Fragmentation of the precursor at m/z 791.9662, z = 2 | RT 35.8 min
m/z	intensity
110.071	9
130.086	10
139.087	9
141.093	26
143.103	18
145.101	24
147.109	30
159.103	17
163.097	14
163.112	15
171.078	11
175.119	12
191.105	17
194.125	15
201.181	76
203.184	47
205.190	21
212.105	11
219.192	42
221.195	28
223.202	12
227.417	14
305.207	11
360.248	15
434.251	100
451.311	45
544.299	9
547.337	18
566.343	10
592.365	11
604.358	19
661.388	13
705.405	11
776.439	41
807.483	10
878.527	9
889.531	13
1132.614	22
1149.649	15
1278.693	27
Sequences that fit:
- (+304.21)-ELGTALQDK(+304.21)	confident
Mods: an iTRAQ 8-plex tag on the N-terminus and an iTRAQ 8-plex tag on K9 | Calculated mass: 1581.9187 Da | Mass error: -0.6 ppm | Bond coverage: 8 of 8 | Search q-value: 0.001 | Precursor neutral mass: 1581.918 Da | Order not shown by the fragments: none
Explained peaks: {"434.251": "b1", "451.311": "y1", "547.337": "b2", "566.343": "y2", "604.358": "b3", "705.405": "b4", "776.439": "b5", "807.483": "y4", "878.527": "y5", "889.531": "b6", "1132.614": "b8"}

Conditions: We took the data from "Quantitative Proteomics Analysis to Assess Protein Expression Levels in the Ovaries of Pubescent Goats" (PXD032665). Sampled organism(s): Capra hircus. Experimental condition: strain: Anhui white goat; material: ovary; itraq mix: prepubertal and pubertal ovaries. The digest was prepared with trypsin. The mass spectrometer was Q Exactive HF.